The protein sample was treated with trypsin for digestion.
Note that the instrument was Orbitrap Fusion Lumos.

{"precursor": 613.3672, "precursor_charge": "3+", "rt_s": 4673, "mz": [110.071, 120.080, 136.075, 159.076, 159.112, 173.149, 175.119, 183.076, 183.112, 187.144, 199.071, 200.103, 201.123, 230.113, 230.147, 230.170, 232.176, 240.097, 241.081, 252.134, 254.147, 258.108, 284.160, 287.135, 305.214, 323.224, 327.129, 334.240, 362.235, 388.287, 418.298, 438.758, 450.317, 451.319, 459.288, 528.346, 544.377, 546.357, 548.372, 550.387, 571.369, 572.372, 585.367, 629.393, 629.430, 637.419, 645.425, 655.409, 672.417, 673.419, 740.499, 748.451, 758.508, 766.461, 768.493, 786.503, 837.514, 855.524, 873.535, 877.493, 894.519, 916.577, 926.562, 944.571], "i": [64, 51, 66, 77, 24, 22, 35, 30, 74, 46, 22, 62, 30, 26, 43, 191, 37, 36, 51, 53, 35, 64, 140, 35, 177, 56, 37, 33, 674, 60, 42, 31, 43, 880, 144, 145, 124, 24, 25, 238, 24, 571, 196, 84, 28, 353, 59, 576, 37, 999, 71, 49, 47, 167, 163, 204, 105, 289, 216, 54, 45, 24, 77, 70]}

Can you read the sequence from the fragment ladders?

The precursor has m/z 613.3672 and charge 3+, which gives a neutral mass of 1837.080 Da.

y series, C-terminal residue first, counted from water plus a proton (19.018):
y1 451.319: +432.301 = K(+304.21)
y2 550.387: +99.068 = V
y3 637.419: +87.032 = S
y4 766.461: +129.042 = E
y5 894.519: +128.058 = Q
MH+ - last y ion: 943.57 = a stretch of undetermined residues

The b-ion series, read from the N-terminus, with a start of 1.007 (one proton):
b1 362.235: +361.228 = G with the terminal +304.21
b2 459.288: +97.053 = P
b3 572.372: +113.084 = L/I
b4 673.419: +101.047 = T
b5 786.503: +113.084 = L/I
b6 873.535: +87.032 = S
b7 944.571: +71.036 = A

The spectrum matches [+304.2071]-GPLTISAQESVK[+304.2071], whose calculated mass is 1837.081 Da. Note that the steps do not separate L from I.

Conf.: 99%
Matched peaks: internal-SA = 159.076, internal-IS-18 = 183.112, internal-AQ = 200.103, internal-IS = 201.123, internal-QE-28 = 230.113, internal-QE-18 = 240.097, internal-QE = 258.108, internal-SAQ = 287.135, intact tag = 305.214, a1 = 334.240, b1 = 362.235, y5-18(2+) = 438.758, y1 = 451.319, b2 = 459.288, a3 = 544.377, y2 = 550.387, b3 = 572.372, y3 = 637.419, a4 = 645.425, b4-18 = 655.409, b4 = 673.419, y4-18 = 748.451, a5 = 758.508, y4 = 766.461, b5-18 = 768.493, b5 = 786.503, b6-18 = 855.524, b6 = 873.535, y5-17 = 877.493, y5 = 894.519, a7 = 916.577, b7-18 = 926.562, b7 = 944.571